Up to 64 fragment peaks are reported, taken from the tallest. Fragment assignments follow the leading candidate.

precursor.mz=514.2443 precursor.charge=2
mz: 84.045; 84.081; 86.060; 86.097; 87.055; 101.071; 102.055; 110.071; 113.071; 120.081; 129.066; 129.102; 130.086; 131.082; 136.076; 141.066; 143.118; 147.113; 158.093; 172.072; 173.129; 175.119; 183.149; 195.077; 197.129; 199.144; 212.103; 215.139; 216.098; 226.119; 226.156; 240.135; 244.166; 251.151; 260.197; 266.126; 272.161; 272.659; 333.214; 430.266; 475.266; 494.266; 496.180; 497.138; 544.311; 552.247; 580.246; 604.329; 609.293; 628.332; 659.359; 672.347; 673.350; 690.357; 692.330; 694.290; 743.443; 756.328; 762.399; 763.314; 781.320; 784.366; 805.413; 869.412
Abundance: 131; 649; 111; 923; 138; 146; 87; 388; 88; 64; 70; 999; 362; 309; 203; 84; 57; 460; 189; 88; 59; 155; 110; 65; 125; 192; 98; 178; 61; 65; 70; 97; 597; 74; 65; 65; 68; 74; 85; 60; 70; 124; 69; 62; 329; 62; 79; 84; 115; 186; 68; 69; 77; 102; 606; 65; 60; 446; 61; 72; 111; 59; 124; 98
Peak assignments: y1 147.113, y4 494.266, y5 609.293, y6 756.328, y7 869.412, b3 272.161, y1-H2O 129.102, y1-NH3 130.086, y4-CH4SO 430.266, y6-CH4SO 692.330, y7-CH4SO 805.413, b2-H2O 141.066, a2 131.082, a3 244.166, immonium K-NH3 84.081, immonium L/I 86.097
What it could be:
#1 SALM[Oxidation]DSLM[Oxidation]K (very strong)
Calculated mass: 1026.4726 Da
Precursor mass error: +1.4 ppm
Backbone bonds with an ion: 5 of 8
Measured neutral mass: 1026.474 Da
Order taken from the database: S1-A2, S6-M8

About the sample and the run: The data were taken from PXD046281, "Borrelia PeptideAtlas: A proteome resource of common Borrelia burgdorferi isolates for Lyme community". The biological source of the sample is Borreliella burgdorferi. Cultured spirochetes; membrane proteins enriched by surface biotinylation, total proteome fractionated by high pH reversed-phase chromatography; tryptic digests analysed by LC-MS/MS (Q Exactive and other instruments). Experimental condition: run type: fraction series; strain: B31-5A4; extract: total proteome, high pH reversed-phase fractionation; fraction: fraction 12.